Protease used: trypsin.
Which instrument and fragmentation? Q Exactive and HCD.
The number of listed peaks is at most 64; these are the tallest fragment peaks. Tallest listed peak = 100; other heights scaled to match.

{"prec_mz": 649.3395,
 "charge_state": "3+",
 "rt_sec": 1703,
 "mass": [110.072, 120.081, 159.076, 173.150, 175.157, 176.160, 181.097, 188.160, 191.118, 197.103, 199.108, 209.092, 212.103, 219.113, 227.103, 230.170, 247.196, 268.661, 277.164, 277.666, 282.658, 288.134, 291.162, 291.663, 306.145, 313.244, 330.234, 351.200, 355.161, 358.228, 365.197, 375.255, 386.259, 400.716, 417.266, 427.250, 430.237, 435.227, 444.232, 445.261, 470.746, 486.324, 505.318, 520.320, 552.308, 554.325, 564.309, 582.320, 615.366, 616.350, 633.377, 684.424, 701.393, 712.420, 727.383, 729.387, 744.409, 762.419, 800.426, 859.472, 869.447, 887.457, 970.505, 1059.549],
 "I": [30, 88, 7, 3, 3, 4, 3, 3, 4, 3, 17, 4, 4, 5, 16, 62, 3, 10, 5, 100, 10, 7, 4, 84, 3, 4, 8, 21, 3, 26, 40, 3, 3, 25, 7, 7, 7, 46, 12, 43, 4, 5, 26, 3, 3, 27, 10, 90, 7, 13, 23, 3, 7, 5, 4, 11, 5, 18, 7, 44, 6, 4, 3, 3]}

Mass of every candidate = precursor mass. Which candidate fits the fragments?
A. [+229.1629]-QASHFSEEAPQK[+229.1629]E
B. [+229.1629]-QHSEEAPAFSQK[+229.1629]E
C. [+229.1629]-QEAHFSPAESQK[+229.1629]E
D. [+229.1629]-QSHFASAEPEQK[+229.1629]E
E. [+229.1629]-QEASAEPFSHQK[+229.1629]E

[+229.1629]-QSHFASAEPEQK[+229.1629]E, listed as D.

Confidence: secure, 99%
Identified fragments:
- 582.320: b3
- 120.081: imm F
- 291.663: b3++
- 230.170: intact tag
- 435.227: b6-H2O++
- 859.472: y5
- 445.261: b2
- 365.197: b4++
- 110.072: imm H
- 554.325: a3
- 358.228: b1
- 505.318: y2
- 400.716: b5++
- 633.377: y3
- 762.419: y4
- 199.108: int EP-CO
- 227.103: int EP
- 616.350: y3-NH3
- 444.232: b6++
- 729.387: b4
- 564.309: b3-H2O
- 282.658: b3-H2O++
- 330.234: a1
- 427.250: b2-H2O
- 430.237: y5++
- 800.426: b5
- 417.266: a2
- 159.076: int AS
- 701.393: a4
- 615.366: y3-H2O
- 288.134: int FAS-H2O
- 869.447: b6-H2O
- 744.409: y4-H2O
- 486.324: int QK[+229.1629]
- 712.420: int PEQK[+229.1629]
- 219.113: int FA
- 470.746: b7-H2O++
- 887.457: b6
- 191.118: int FA-CO
- 209.092: int EP-H2O
- 355.161: int PEQ
- 1059.549: y7
- 970.505: y6-H2O
- 306.145: int FAS